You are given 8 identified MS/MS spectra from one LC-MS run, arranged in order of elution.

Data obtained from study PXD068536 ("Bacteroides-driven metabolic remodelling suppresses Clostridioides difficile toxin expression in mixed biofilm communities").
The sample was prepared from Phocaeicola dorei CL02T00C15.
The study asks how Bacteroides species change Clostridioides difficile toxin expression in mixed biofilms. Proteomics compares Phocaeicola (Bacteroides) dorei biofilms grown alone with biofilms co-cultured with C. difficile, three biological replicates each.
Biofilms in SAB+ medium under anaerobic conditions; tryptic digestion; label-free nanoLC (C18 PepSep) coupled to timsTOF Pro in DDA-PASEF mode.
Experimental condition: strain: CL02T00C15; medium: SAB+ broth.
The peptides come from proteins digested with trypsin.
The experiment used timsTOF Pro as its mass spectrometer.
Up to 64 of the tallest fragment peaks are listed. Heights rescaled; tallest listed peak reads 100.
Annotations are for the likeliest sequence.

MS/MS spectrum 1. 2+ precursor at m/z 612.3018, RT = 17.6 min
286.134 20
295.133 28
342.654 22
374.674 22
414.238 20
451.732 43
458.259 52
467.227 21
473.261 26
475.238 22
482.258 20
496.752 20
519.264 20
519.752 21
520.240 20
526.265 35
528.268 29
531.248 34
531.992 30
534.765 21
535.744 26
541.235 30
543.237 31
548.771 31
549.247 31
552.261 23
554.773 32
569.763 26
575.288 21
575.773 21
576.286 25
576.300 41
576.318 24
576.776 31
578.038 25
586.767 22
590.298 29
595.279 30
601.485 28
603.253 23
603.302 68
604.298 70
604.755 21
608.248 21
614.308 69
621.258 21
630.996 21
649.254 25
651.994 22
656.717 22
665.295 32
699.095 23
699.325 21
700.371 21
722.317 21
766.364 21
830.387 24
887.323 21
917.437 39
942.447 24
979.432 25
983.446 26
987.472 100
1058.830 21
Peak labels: 458.259 is y4 | 987.472 is y9 | 665.295 is b6 | 534.765 is y10-H2O++ | 374.674 is b7-H2O++ | 603.302 is prec-H2O++
Best hit: HVAENNTPDVK
How sure: 90%

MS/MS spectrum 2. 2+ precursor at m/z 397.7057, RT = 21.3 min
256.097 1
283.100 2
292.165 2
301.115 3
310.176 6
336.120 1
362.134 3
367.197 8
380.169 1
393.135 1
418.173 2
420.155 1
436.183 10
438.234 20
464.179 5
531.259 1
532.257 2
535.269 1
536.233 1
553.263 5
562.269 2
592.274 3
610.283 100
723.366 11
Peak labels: 310.176 is y2 +YK | 367.197 is y3 +G | 438.234 is y4 +A | 553.263 is y5 +D | 610.283 is y6 +G | 723.366 is y7 +I | 292.165 is y2-H2O | 536.233 is y5-NH3 | 592.274 is y6-H2O | 301.115 is internal GDAG
Best hit: AIGDAGYK
How sure: 99%

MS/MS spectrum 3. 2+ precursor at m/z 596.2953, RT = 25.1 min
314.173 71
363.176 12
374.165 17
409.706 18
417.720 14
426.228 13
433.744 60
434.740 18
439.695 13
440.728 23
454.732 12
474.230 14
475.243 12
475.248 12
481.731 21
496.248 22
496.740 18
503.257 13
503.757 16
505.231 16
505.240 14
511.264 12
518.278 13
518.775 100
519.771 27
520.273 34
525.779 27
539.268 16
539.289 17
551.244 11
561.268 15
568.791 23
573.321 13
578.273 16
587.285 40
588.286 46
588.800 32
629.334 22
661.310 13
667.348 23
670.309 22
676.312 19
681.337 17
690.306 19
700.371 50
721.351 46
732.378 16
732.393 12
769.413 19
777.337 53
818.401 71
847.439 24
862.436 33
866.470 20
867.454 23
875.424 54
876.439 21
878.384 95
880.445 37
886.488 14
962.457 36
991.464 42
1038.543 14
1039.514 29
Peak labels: 561.268 is y5 | 690.306 is y6 +E | 777.337 is y7 +S | 878.384 is y8 +T | 439.695 is y8++ | 991.464 is y9 +I | 587.285 is prec-H2O++
Best hit: SLITSEEGNNK
How sure: 99%

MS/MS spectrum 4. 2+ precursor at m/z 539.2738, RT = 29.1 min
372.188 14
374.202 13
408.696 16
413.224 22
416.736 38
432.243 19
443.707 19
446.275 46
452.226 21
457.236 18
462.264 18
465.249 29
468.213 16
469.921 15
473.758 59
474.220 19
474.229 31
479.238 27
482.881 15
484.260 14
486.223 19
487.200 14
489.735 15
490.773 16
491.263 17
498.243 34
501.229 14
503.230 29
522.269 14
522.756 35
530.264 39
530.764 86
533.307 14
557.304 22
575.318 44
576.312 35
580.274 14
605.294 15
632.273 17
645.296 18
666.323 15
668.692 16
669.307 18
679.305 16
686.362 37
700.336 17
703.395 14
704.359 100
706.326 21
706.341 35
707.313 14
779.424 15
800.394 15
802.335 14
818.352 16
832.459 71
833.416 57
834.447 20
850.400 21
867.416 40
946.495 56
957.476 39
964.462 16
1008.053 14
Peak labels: 446.275 is y3 +WLK | 575.318 is y4 +E | 704.359 is y5 +E | 832.459 is y6 +K | 416.736 is y6++ | 946.495 is y7 +N | 473.758 is y7++ | 503.230 is b4 | 632.273 is b5 +E | 818.352 is b6 +W | 557.304 is y4-H2O | 686.362 is y5-H2O | 530.264 is prec-H2O++ | 530.764 is prec-NH3++ | 372.188 is internal NKE | 501.229 is internal NKEE
Best hit: MNKEEWLK
How sure: 99%

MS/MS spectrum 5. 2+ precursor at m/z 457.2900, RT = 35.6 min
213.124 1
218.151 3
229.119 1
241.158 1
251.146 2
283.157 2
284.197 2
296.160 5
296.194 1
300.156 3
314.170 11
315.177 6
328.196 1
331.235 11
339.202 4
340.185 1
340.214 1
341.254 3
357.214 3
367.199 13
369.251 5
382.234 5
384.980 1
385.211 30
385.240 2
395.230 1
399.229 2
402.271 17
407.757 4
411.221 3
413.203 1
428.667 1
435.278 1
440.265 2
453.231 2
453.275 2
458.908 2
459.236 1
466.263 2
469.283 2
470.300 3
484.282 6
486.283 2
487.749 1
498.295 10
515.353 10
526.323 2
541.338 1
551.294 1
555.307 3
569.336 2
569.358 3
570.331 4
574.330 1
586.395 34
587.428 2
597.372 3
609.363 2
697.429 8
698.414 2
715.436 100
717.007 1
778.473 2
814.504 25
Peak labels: 218.151 is y2 +AK | 331.235 is y3 +I | 402.271 is y4 +A | 515.353 is y5 +L | 586.395 is y6 +A | 715.436 is y7 +E | 814.504 is y8 +V | 407.757 is y8++ | 399.229 is b4 | 385.240 is y4-NH3 | 697.429 is y7-H2O | 698.414 is y7-NH3 | 229.119 is internal VE | 296.160 is internal EAL-H2O | 300.156 is internal VEA | 314.170 is internal EAL | 369.251 is internal ALAI | 385.211 is internal EALA
Best hit: VVEALAIAK
How sure: 99%

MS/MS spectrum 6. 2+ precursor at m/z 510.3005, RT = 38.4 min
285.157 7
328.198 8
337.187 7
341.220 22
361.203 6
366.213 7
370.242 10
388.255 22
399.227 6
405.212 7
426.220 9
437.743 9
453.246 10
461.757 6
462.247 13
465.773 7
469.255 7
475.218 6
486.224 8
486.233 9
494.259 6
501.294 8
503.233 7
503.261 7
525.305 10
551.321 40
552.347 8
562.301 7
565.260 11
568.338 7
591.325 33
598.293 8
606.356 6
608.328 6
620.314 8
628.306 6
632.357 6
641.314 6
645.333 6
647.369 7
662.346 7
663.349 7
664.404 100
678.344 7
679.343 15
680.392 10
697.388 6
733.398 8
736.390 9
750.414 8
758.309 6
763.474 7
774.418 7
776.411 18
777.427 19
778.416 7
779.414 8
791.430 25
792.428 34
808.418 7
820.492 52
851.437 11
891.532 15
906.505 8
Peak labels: 388.255 is y3 +QLK | 551.321 is y4 +Y | 664.404 is y5 +L | 763.474 is y6 +V | 820.492 is y7 +G | 891.532 is y8 +A | 501.294 is prec-H2O++ | 285.157 is internal GAGV | 341.220 is internal AGVL | 405.212 is internal LYQ
Best hit: AGAGVLYQLK
How sure: 99%

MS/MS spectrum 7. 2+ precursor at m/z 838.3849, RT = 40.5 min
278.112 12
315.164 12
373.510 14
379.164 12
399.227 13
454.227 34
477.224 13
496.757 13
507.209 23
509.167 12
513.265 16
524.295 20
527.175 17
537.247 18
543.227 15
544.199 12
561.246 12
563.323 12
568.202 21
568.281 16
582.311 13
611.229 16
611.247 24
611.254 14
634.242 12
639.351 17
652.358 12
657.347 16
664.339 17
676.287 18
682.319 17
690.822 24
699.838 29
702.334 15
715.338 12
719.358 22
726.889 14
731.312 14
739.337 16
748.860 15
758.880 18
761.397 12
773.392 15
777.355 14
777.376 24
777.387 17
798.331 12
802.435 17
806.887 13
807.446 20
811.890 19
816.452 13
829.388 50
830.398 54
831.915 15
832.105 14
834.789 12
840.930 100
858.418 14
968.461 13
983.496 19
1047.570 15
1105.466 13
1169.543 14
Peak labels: 454.227 is y4 | 983.496 is y9 | 1169.543 is y11 +AD | 699.838 is y13++ +TQ | 278.112 is b2 +NY | 379.164 is b3 +T | 690.822 is y13-H2O++ | 829.388 is prec-H2O++
Best hit: NYTQADGDMLISGYK
How sure: 90%

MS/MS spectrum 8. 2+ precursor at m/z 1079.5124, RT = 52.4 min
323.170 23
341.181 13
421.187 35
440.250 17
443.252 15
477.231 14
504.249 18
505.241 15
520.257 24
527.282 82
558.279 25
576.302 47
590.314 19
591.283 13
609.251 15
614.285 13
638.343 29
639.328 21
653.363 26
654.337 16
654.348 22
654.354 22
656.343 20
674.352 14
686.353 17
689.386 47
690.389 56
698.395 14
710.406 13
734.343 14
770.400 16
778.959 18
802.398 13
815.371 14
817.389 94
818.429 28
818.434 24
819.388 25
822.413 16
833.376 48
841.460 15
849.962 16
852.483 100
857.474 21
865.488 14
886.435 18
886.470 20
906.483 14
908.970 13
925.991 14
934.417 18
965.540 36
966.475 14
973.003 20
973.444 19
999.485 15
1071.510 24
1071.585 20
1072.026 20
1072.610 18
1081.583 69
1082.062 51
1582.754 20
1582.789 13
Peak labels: 421.187 is y3 +MDR | 520.257 is y4 +V | 591.283 is y5 +A | 817.389 is y7 +PE | 973.444 is y16++ | 576.302 is b5 | 689.386 is b6 +I | 999.485 is b8 +YM(+15.99)
Best hit: LVFSEIYM(+15.99)NDLPEAVMDR
How sure: 90%